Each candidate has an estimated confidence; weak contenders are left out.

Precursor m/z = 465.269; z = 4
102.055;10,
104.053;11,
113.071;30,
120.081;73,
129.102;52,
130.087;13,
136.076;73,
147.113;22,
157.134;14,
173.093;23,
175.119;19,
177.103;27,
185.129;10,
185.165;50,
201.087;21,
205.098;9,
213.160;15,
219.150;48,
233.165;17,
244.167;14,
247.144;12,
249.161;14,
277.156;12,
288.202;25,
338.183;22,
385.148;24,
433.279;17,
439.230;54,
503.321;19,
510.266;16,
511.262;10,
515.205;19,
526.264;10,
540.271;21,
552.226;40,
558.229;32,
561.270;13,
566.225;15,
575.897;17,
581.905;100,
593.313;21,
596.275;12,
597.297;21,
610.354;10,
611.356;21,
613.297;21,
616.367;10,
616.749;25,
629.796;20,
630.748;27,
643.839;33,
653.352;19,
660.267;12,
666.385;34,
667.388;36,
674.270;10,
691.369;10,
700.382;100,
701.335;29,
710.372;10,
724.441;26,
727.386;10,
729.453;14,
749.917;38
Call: VLFVLTSHDKLGDTGKK [0.90]
Chemical formula: C84H140N22O25; Theoretical neutral mass: 1857.0360 Da; Matched intensity: 30%; Backbone bonds with an ion: 7 of 16; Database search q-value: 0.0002; Precursor neutral mass: 1857.047 Da; Stretches of unproven order: V1-L2, S7-D13, T14-K16
Peak labels: 120.081 F immonium, 129.102 y1-H2O, 130.087 y1-NH3, 147.113 y1, 185.165 a2, 213.160 b2, 433.279 y4, 439.230 int. LTSH, 593.313 y11^2, 643.839 y12^2, 700.382 y13^2, 749.917 y14^2

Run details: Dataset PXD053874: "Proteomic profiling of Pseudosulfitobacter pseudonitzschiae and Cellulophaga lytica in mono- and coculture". The study covers Cellulophaga lytica and Pseudosulfitobacter pseudonitzschiae. Conditions of this sample: material: cells from agar colonies; medium: RMAR agar (1.2% agar). The protein sample was treated with trypsin for digestion. Fragmentation: HCD; instrument: Orbitrap Exploris 480.